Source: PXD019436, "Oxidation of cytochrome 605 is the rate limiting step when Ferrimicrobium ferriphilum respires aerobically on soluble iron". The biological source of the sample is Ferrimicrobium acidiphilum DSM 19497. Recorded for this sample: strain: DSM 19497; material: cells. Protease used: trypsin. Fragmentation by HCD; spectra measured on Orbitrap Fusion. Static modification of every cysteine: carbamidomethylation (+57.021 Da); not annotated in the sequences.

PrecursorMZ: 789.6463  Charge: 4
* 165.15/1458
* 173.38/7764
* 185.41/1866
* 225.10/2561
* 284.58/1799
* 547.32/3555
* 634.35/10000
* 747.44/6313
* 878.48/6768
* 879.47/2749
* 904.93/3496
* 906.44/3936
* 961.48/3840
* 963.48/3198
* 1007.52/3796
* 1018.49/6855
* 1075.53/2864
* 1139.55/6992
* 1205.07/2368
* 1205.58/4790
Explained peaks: 225.10 (b2), 547.32 (y5), 634.35 (y6), 747.44 (y7), 878.48 (y8), 904.93 (b17^2), 961.48 (b18^2), 1007.52 (y9), 1018.49 (b19^2), 1139.55 (b21^2), 1205.07 (b22^2), 1205.58 (b22^2 13C)
Proposed peptide: SHPGVTATMFETLANHNINIEMISTSAIR, 90%
Calculated monoisotopic mass: 3154.5540 Da
Mass error: +0.7 ppm
Backbone bonds with an ion: 9 of 28
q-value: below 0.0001